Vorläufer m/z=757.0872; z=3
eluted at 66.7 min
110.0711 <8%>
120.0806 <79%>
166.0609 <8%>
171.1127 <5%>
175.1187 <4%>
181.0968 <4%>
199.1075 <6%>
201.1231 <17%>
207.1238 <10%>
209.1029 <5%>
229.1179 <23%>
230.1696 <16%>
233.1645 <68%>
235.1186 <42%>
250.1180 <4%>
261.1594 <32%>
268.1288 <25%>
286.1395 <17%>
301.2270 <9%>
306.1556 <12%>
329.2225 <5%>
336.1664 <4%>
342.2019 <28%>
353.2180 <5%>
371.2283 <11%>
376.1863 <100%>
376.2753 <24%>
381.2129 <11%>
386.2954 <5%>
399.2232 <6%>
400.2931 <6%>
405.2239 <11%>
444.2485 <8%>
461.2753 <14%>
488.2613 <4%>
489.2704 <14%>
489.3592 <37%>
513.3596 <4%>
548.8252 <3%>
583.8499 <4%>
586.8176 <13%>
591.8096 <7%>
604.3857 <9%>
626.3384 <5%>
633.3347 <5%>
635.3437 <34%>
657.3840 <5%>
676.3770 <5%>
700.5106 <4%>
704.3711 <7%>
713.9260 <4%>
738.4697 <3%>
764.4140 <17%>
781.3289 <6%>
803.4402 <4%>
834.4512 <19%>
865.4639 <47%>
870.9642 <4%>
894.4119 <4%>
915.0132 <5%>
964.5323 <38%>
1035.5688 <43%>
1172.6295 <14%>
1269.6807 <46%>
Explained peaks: 376.2753 y1; 489.3592 y2; 604.3857 y3; 764.4140 y4; 865.4639 y5; 964.5323 y6; 1035.5688 y7; 1172.6295 y8; 586.8176 y8++; 1269.6807 y9; 635.3437 y9++; 834.4512 y13++; 261.1594 b2; 376.1863 b3; 489.2704 b4; 626.3384 y9-H2O++; 233.1645 a2; 461.2753 a4; 171.1127 internal AV; 181.0968 internal PT-H2O; 199.1075 internal PT; 201.1231 internal SL; 207.1238 internal PH-CO; 209.1029 internal HA; 229.1179 internal ID; 235.1186 internal PH; 268.1288 internal PTS-H2O; 286.1395 internal PTS; 306.1556 internal PHA; 342.2019 internal IDL; 399.2232 internal LPTS; 405.2239 internal PHAV; 633.3347 internal PTSLPH; 110.0711 immonium H; 120.0806 immonium F; 230.1696 whole tag
Ranked matches:
1) FIDLLPTSLPHAVTC(cam)DIK(tmt) | 0.99
Mods: carbamidomethylation on C15 and a TMT 6/10/11-plex tag on K18
Monoisotopic mass: 2268.2391 Da
Precursor error: +0.3 ppm
Bond coverage: 13 of 17
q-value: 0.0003
From protein: Cytochrome P450 2C29 (Cyp2c29, Q64458)
Residues: 358-375
Organism: Mus musculus
Precursor neutral mass: 2268.240 Da
Residues whose order the peaks leave open: F1-I2, P6-L9

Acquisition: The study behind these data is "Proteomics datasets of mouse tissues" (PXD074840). Organism: Mus musculus. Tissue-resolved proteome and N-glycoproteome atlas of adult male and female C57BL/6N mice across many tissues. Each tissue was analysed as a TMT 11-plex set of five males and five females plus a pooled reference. Recorded for this sample: strain: C57BL/6N; sex: male and female mixed in TMT set. The protease here was trypsin. MS2 spectra: HCD, acquired on Orbitrap Exploris 240.